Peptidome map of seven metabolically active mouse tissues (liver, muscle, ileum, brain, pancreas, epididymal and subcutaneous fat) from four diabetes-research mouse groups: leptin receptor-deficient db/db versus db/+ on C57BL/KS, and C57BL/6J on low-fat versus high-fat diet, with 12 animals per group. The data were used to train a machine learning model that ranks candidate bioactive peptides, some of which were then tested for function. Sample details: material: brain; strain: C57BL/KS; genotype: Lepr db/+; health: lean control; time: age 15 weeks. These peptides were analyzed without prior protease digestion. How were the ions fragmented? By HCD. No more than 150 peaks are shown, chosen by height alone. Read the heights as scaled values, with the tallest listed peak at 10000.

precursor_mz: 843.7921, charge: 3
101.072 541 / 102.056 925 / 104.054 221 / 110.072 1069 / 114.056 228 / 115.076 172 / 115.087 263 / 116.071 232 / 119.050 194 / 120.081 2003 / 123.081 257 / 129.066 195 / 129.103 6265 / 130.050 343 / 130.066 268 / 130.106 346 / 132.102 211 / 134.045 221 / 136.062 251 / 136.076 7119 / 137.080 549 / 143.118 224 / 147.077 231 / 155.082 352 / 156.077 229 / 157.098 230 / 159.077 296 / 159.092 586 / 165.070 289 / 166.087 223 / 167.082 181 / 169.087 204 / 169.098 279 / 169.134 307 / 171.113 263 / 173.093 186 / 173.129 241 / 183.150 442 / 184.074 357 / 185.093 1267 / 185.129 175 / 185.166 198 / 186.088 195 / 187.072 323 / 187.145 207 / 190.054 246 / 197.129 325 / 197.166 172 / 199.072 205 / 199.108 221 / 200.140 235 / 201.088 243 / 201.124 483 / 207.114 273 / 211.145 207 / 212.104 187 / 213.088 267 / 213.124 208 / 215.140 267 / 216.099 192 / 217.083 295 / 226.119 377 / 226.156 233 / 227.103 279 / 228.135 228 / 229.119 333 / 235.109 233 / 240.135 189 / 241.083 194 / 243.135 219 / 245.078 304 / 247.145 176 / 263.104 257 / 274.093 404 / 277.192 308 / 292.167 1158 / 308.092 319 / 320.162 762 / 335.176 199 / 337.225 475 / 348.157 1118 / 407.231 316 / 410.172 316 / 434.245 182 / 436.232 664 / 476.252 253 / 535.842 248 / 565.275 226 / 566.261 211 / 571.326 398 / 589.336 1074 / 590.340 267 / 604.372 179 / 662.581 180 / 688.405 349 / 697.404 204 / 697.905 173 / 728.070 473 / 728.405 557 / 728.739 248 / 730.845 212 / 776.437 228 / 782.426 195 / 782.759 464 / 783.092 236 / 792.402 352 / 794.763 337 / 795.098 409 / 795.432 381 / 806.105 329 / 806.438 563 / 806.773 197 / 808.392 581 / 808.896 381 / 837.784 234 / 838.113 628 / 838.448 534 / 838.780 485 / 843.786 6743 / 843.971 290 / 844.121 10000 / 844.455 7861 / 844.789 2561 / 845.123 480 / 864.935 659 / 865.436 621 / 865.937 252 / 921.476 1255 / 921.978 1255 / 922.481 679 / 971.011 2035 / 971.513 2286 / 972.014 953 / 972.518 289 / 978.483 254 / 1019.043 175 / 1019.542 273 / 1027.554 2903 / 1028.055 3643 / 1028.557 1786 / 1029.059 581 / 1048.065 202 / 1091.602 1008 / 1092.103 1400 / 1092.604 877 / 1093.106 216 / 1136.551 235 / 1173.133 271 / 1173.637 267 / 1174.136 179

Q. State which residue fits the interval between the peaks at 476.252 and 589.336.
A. A difference of 113.084 is observed; it matches leucine or isoleucine (L/I), residue mass 113.084.

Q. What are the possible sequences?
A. {"[Acetyl]-AAYKLVLIRHGESAWNLENRF": 0.99}

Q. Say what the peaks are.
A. 844.121 prec^3+ isotope | 844.455 prec^3+ 2nd isotope | 136.076 imm. Y | 843.786 prec^3+ | 1028.055 y(17)^2+ isotope | 1027.554 y(17)^2+ | 844.789 prec^3+ 3rd isotope | 971.513 y(16)^2+ isotope | 971.011 y(16)^2+ | 120.081 imm. F | 1028.557 y(17)^2+ 2nd isotope | 1092.103 y(18)^2+ isotope | 185.093 b(2) | 921.476 y(15)^2+ | 921.978 y(15)^2+ isotope | 292.167 internal YK | 348.157 b(3) | 589.336 b(5) | 110.072 imm. H | 1091.602 y(18)^2+ | 972.014 y(16)^2+ 2nd isotope | 102.056 imm. E | 1092.604 y(18)^2+ 2nd isotope | 320.162 a(3) | 922.481 y(15)^2+ 2nd isotope | 436.232 y(3) | 864.935 y(14)^2+ | 838.113 prec-17^3+ | 865.436 y(14)^2+ isotope | 159.092 imm. W | 808.392 y(13)^2+ | 1029.059 y(17)^2+ 3rd isotope | 806.438 y(20)^3+ isotope | 728.405 y(18)^3+ isotope | 137.080 imm. Y isotope | 838.448 prec-17^3+ isotope | 838.780 prec-17^3+ 2nd isotope | 728.070 y(18)^3+ | 782.759 y(19)^3+ isotope | 571.326 b(5)-18 | 808.896 y(13)^2+ isotope | 792.402 y(6) | 688.405 b(6) | 806.105 y(20)^3+ | 187.072 internal GE | 159.077 internal SA | 217.083 internal ES | 972.518 y(16)^2+ 3rd isotope | 207.114 internal AY-28 | 1019.542 y(17)-17^2+ isotope | 1173.133 y(19)^2+ | 590.340 b(5) isotope | 215.140 internal LE-28 | 1173.637 y(19)^2+ isotope | 978.483 y(7) | 476.252 b(4) | 865.937 y(14)^2+ 2nd isotope | 728.739 y(18)^3+ 2nd isotope | 535.842 b(9)^2+ | 783.092 y(19)^3+ 2nd isotope | 200.140 internal NL-28 | 1136.551 y(9) | 837.784 prec-18^3+ | 235.109 internal AY | 157.098 a(2) | 228.135 internal NL | 114.056 b(1) | 776.437 b(14)^2+ | 565.275 y(4) | 166.087 y(1) | 243.135 internal LE | 1093.106 y(18)^2+ 3rd isotope | 199.072 internal ES-18 | 697.404 b(12)^2+ | 806.773 y(20)^3+ 2nd isotope | 782.426 y(19)^3+ | 167.082 b(2)-18 | 1174.136 y(19)^2+ 2nd isotope | 604.372 b(10)^2+ | 1019.043 y(17)-17^2+ | 697.905 b(12)^2+ isotope